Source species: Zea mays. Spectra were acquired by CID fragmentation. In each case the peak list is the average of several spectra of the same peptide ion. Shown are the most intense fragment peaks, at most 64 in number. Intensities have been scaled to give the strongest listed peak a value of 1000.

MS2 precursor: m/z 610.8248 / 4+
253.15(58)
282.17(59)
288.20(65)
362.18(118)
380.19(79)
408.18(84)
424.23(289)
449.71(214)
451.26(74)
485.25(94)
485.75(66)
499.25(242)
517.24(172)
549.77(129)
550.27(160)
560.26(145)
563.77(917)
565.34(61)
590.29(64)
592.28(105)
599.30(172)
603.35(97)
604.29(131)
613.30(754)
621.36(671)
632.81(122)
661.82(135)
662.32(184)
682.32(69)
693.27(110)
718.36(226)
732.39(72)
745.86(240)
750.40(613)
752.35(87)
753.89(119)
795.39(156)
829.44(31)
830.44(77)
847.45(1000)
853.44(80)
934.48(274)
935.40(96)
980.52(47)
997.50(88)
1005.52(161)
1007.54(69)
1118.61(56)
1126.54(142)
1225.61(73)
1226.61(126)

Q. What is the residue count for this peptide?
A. Number of residues: 21.

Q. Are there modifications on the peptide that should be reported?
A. No reportable modification.

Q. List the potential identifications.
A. HLEHPHFVEVPLASPEGLYLR (confident, 99%)

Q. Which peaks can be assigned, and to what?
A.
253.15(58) [unassigned]
282.17(59) [int PLA]
288.20(65) [y2]
362.18(118) [b3-18]
380.19(79) [b3]
408.18(84) [unassigned]
424.23(289) [y7^2]
449.71(214) [b7^2]
451.26(74) [y3]
485.25(94) [unassigned]
485.75(66) [unassigned]
499.25(242) [b8^2]
517.24(172) [b4]
549.77(129) [unassigned]
550.27(160) [unassigned]
560.26(145) [int PEGLY]
563.77(917) [b9^2]
565.34(61) [unassigned]
590.29(64) [unassigned]
592.28(105) [unassigned]
599.30(172) [unassigned]
603.35(97) [unassigned]
604.29(131) [b10-18^2]
613.30(754) [b10^2]
621.36(671) [y5]
632.81(122) [unassigned]
661.82(135) [b11^2]
662.32(184) [b11^2 13C]
682.32(69) [unassigned]
693.27(110) [unassigned]
718.36(226) [b12^2]
732.39(72) [y6-18]
745.86(240) [unassigned]
750.40(613) [y6]
752.35(87) [unassigned]
753.89(119) [b13^2]
795.39(156) [unassigned]
829.44(31) [y7-18]
830.44(77) [y7-17]
847.45(1000) [y7]
853.44(80) [unassigned]
934.48(274) [y8]
935.40(96) [unassigned]
980.52(47) [unassigned]
997.50(88) [b8]
1005.52(161) [y9]
1007.54(69) [unassigned]
1118.61(56) [y10]
1126.54(142) [b9]
1225.61(73) [b10]
1226.61(126) [unassigned]

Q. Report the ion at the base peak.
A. The peak at m/z 847.45 is the ion y7, which here means the last 7 residues (PEGLYLR), charge 1+.

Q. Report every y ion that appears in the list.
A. y2, y3, y5, y6, y7, y8, y9 and y10.

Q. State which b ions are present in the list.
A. b3, b4, b7, b8, b9, b10, b11, b12 and b13.